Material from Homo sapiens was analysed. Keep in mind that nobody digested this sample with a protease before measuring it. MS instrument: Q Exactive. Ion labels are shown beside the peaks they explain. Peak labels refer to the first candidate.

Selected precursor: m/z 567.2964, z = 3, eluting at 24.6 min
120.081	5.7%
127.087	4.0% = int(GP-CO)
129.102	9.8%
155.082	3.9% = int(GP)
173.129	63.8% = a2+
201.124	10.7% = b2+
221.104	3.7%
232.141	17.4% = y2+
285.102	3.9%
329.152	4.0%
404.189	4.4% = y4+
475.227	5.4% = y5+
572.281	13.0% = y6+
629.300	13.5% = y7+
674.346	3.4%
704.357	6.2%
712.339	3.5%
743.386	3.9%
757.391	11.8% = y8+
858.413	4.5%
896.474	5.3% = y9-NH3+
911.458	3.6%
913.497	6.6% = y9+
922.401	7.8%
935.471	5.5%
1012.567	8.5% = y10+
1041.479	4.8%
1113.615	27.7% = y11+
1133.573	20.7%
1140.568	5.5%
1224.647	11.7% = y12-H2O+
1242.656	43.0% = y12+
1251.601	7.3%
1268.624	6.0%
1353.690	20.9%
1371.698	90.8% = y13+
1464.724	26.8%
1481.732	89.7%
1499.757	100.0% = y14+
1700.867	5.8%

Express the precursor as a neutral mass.
1698.867 Da. Working: subtract the proton mass 1.00728 from the m/z, then multiply by 3.

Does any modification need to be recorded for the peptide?
Negative.

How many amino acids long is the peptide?
16 amino acid residues.

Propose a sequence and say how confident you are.
SLQEETVRKGPAGDRG
Estimated probability: 99%